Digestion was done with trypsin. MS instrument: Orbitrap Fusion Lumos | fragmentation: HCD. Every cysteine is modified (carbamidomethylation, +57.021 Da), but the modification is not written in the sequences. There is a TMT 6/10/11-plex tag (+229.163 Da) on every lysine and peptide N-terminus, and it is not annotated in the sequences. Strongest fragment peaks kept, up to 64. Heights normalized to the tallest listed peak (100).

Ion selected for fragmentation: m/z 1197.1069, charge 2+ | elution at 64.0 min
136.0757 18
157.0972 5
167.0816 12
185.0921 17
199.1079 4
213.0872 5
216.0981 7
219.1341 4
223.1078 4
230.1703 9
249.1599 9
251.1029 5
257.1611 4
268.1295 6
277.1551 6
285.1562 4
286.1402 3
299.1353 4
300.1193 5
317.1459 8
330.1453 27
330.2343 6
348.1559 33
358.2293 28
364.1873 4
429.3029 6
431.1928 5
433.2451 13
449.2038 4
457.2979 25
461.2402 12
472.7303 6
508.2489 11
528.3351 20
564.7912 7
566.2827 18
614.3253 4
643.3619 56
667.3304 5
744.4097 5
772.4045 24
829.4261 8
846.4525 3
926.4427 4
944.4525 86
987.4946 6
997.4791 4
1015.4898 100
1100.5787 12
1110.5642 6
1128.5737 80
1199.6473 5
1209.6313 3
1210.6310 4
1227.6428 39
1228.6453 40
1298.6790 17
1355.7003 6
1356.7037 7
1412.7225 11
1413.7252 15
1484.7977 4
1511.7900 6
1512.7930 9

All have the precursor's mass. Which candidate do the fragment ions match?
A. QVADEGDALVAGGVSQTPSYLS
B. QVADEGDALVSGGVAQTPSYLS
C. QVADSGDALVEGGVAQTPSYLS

Choose A, QVADEGDALVAGGVSQTPSYLS. The matched b and y ions number 17 for A, 13 for B and 7 for C.

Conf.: 99%
Fragment annotation: 219.1341 y_2 | 566.2827 y_5 | 667.3304 y_6 | 358.2293 b_1 | 457.2979 b_2 | 528.3351 b_3 | 643.3619 b_4 | 772.4045 b_5 | 829.4261 b_6 | 944.4525 b_7 | 1015.4898 b_8 | 1128.5737 b_9 | 1227.6428 b_10 | 1298.6790 b_11 | 1355.7003 b_12 | 1412.7225 b_13 | 1511.7900 b_14 | 364.1873 y_3-H2O | 926.4427 b_7-H2O | 997.4791 b_8-H2O | 1110.5642 b_9-H2O | 1209.6313 b_10-H2O | 330.2343 a_1 | 429.3029 a_2 | 744.4097 a_5 | 987.4946 a_8 | 1100.5787 a_9 | 1199.6473 a_10 | 157.0972 internal GV | 167.0816 internal PS-H2O | 185.0921 internal PS | 199.1079 internal TP | 216.0981 internal SQ | 223.1078 internal SY-CO | 249.1599 internal YL-CO | 251.1029 internal SY | 277.1551 internal YL | 285.1562 internal VAGG | 286.1402 internal VAD | 299.1353 internal SQT-H2O | 317.1459 internal SQT | 330.1453 internal PSY-H2O | 348.1559 internal PSY | 449.2038 internal TPSY | 461.2402 internal PSYL | 136.0757 imm(Y) | 230.1703 intact tag | 1210.6310 b_10-H2O isotope | 1228.6453 b_10 isotope | 1356.7037 b_12 isotope | 1413.7252 b_13 isotope | 1512.7930 b_14 isotope